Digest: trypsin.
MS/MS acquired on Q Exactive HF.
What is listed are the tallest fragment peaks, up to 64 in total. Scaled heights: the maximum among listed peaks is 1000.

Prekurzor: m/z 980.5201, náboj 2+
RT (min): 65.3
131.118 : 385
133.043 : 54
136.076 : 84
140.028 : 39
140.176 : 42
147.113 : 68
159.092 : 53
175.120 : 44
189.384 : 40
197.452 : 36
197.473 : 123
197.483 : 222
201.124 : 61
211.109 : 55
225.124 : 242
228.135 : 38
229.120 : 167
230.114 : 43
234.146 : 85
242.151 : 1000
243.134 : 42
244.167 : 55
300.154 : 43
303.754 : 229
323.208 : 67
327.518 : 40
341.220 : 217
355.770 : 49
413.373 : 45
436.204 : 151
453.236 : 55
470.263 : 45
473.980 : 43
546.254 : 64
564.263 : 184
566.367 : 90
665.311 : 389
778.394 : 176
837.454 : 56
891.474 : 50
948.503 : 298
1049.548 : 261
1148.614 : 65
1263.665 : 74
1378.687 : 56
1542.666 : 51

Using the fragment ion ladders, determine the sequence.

The precursor m/z of 980.5201 at charge 2+ translates to a neutral mass of 1959.026 Da.

Starting from water plus a proton (19.018), the y series reads from the C-terminus:
y1 147.113: +128.095 = K
y2 234.146: +87.033 = S
y4 436.204: +202.058 = a gap consistent with A + M, or D + S
y5 564.263: +128.059 = Q
y6 665.311: +101.048 = T
y7 778.394: +113.083 = L/I
y8 891.474: +113.080 = L/I
y9 948.503: +57.029 = G
y10 1049.548: +101.045 = T
y11 1148.614: +99.066 = V
Going from the last y ion to the whole peptide (MH+): 811.42 = an unresolved gap

b ladder, read from the N-terminal end, beginning with a proton (1.007):
b2 242.151: +241.144 = a gap consistent with L/I + Q
b3 341.220: +99.069 = V
b4 470.263: +129.043 = E

The complement of y 1148.614 lies 342.16 from b 470.263: a gap consistent with R + W

From these steps alone: <gap 241.144>VE<gap 342.16>VTGLLTQ<gap 202.058>SK. Read L as L or I.

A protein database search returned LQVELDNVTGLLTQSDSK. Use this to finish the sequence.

Gap 241.144 -> LQ (241.143)
Gap 342.16 -> LDN (342.154)
Gap 202.058 -> SD (202.059)
Whole peptide: calculated 1959.016 Da, measured 1959.026.

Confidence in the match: secure, 99%
Fragment matches: 147.113 -> y1, 201.124 -> internal VT, 211.109 -> internal VE-H2O, 225.124 -> b2-NH3, 228.135 -> internal QV, 229.120 -> internal VE, 230.114 -> internal TQ, 234.146 -> y2, 242.151 -> b2, 243.134 -> internal EL, 323.208 -> b3-H2O, 341.220 -> b3, 436.204 -> y4, 453.236 -> b4-NH3, 470.263 -> b4, 546.254 -> y5-H2O, 564.263 -> y5, 665.311 -> y6, 778.394 -> y7, 891.474 -> y8, 948.503 -> y9, 1049.548 -> y10, 1148.614 -> y11